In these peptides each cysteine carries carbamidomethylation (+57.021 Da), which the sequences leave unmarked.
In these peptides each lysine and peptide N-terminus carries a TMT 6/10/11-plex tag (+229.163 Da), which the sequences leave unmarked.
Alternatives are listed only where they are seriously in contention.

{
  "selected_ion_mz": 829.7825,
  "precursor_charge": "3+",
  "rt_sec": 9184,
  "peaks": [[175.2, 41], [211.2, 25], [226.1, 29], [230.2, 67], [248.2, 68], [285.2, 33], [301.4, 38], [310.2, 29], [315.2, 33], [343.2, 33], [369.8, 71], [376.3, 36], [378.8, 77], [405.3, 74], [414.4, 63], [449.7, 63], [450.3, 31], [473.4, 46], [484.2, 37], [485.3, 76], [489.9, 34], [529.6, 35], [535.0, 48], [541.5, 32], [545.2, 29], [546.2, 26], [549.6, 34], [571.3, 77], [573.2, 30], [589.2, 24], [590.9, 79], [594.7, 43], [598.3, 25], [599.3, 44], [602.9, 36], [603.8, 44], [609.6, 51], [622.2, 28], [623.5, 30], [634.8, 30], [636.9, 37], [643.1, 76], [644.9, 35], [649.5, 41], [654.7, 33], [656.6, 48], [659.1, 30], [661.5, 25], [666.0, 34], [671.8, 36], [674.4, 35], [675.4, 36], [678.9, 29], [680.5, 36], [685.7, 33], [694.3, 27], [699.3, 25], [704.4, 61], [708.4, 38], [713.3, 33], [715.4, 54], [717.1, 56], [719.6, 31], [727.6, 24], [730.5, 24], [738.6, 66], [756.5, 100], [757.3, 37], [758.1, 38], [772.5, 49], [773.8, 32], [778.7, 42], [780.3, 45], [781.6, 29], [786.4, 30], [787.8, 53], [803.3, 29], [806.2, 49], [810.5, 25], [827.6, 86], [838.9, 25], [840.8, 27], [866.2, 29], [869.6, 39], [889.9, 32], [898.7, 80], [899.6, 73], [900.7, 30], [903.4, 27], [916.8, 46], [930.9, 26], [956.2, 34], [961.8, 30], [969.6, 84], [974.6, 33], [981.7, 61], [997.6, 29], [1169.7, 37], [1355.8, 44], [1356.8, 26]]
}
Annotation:
  756.5 y7 or b6
  827.6 b7 or y8
  969.6 b9
  898.7 b8
  571.3 y5
  414.4 b2 or y8++
  656.6 b13++
  175.2 y1
  974.6 y9
  598.3 b4
  810.5 y8-NH3
  589.2 y11++
Plausible peptides:
1. LALAASAAAVDAGMAM[+15.9949]AGQSPVLR | 80%
2. LALAASAAAVDAGM[+15.9949]AMAGQSPVLR | 15%
The fragments leave the site open.
Protein: Polypyrimidine tract-binding protein 1 (PTBP1, P26599) | Protein's organism: Homo sapiens

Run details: This sample is of Homo sapiens origin. The protease used was trypsin. The peptide ions were fragmented by HCD; the mass spectrometer was Orbitrap Fusion. Fragment masses are of low resolution, good to about 0.5 m/z.